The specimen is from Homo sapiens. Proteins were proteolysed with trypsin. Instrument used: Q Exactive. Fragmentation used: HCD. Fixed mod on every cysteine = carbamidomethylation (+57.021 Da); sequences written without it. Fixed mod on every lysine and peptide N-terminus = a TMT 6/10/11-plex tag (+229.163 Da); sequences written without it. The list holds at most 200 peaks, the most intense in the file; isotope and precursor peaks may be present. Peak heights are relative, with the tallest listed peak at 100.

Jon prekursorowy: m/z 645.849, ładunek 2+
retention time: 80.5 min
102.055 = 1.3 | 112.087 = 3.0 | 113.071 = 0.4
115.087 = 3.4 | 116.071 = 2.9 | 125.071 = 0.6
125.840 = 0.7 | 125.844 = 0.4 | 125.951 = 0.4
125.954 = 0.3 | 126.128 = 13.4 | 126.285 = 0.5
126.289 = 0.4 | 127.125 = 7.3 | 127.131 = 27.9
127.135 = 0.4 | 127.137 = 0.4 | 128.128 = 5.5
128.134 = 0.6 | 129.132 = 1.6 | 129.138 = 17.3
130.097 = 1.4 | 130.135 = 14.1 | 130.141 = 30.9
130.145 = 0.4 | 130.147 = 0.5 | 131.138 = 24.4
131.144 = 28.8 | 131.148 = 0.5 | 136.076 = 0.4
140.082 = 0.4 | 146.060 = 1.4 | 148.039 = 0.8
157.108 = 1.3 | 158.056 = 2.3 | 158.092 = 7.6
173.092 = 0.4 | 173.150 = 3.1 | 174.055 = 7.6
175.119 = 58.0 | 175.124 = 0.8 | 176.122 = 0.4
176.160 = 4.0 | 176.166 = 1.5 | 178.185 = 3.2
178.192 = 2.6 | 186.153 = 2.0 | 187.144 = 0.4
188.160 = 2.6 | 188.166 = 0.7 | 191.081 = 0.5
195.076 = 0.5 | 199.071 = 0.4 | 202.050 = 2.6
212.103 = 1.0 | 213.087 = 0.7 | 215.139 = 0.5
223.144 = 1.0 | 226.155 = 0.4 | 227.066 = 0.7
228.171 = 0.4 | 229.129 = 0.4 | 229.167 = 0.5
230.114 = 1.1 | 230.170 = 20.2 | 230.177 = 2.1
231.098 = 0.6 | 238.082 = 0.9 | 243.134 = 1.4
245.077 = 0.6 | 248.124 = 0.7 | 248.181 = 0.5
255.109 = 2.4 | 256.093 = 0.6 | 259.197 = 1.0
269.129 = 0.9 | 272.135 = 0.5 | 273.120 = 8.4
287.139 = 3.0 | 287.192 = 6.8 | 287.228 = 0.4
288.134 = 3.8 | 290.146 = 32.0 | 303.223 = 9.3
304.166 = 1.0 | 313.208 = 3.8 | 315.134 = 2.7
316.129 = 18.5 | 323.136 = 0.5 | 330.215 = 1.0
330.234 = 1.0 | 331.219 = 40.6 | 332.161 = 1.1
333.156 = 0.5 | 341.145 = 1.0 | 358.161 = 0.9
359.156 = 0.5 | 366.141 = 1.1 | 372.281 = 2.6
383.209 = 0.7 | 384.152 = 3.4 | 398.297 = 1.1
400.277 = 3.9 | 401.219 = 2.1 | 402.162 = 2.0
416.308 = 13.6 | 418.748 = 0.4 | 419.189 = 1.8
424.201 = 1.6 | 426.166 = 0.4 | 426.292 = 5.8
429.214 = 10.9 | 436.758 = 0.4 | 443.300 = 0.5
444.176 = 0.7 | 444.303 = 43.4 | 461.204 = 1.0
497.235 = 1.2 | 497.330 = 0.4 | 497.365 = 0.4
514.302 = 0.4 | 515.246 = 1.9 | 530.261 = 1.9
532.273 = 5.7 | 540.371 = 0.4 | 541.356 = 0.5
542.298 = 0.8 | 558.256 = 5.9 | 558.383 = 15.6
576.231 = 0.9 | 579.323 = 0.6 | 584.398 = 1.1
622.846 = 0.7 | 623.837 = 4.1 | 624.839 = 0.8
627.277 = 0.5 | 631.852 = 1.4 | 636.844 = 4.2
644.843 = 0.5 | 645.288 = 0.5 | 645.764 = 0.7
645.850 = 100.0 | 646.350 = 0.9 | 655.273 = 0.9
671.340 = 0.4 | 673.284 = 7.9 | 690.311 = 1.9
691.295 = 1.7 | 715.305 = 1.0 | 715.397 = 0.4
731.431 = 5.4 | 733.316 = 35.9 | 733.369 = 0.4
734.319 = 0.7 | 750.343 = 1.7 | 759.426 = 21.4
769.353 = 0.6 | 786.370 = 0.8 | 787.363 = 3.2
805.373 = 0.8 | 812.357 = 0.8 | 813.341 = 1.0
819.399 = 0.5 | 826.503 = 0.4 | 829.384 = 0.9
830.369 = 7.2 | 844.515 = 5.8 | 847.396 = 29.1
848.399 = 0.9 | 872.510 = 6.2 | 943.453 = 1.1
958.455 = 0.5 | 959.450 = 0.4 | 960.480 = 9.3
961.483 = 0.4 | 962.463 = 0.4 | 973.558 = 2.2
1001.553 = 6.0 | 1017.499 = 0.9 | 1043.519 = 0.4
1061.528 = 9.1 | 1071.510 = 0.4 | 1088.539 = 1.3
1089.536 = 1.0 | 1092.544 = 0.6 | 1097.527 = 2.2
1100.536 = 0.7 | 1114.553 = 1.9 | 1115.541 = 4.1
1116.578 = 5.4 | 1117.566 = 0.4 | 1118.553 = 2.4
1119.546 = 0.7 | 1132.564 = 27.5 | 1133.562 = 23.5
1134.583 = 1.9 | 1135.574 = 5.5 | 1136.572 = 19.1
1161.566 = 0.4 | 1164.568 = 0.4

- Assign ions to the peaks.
  102.06,immonium E
112.09,immonium R-17
126.13,reporter
127.13,reporter
127.13,reporter
127.14,reporter
127.14,reporter
128.13,reporter
128.13,reporter
129.13,reporter
129.14,reporter
130.14,reporter
130.14,reporter
130.15,reporter
130.15,reporter
131.14,reporter
131.14,reporter
131.15,reporter
157.11,y1-18
158.09,y1-17
175.12,y1
176.12,y1 iso1
215.14,internal-LE-28
227.07,internal-ED-18
230.17,whole tag
243.13,internal-LE
245.08,internal-ED
272.14,y2-18
273.12,y2-17
288.13,internal-PW(+31.99)-28
290.15,y2
303.22,a1
304.17,internal-W(+31.99)L-28
316.13,internal-PW(+31.99)
331.22,b1
332.16,internal-W(+31.99)L
358.16,internal-LED
402.16,y3-17
416.31,a2
419.19,y3
424.20,y6^2
426.29,b2-18
429.21,internal-IPW(+31.99)
444.30,b2
461.20,internal-W(+31.99)LE
515.25,y4-17
532.27,y4
541.36,b3
542.30,internal-IPW(+31.99)L
558.26,internal-PW(+31.99)LE
576.23,internal-W(+31.99)LED
636.84,prec-18^2
645.85,prec^2
646.35,prec^2 iso1
673.28,internal-PW(+31.99)LED
731.43,a4
733.32,y5-17
734.32,y5-17 iso1
750.34,y5
759.43,b4
829.38,y6-18
830.37,y6-17
844.52,a5
847.40,y6
848.40,y6 iso1
872.51,b5
943.45,y7-17
960.48,y7
961.48,y7 iso1
973.56,a6
1001.55,b6
1116.58,b7

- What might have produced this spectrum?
  TIPW(+31.99)LEDR
Certainty: highly likely, 90%
Next best: none

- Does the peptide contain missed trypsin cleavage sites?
  It has none.

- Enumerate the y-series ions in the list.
  y1, y2, y3, y4, y5, y6 and y7.